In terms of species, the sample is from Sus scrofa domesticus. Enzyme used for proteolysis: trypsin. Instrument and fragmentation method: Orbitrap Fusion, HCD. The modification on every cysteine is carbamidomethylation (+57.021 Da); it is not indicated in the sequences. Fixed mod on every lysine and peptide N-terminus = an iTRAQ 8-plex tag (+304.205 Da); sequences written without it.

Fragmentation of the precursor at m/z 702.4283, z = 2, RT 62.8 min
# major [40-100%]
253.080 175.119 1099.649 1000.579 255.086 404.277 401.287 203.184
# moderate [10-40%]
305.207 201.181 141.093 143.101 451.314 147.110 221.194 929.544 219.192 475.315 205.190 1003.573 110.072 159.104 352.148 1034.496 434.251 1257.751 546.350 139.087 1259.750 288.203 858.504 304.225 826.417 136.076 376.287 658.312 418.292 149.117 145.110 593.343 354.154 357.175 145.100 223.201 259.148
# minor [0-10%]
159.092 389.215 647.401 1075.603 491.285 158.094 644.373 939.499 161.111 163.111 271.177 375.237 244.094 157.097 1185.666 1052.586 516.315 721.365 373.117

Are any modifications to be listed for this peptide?
No, none to report.

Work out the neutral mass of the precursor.
First m/z − 1.00728, then × 2: 1402.842 Da.

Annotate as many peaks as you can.
175.12 -> y1 +R; 288.20 -> y2 +I; 401.29 -> y3 +I; 516.32 -> y4 +D; 644.37 -> y5 +Q; 858.50 -> y7 +TL; 929.54 -> y8 +A; 1000.58 -> y9 +A; 475.32 -> b2 +VA; 647.40 -> b4 +AT; 1003.57 -> b7 +LQD; 158.09 -> y1-17; 271.18 -> y2-17; 376.29 -> a1; 357.18 -> int LQD

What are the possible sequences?
VAATLQDIIR, 0.99

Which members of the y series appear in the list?
y1, y2, y3, y4, y5, y7, y8 and y9.

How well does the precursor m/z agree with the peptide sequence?
The error is -2.2 ppm, given a calculated m/z of 702.4298.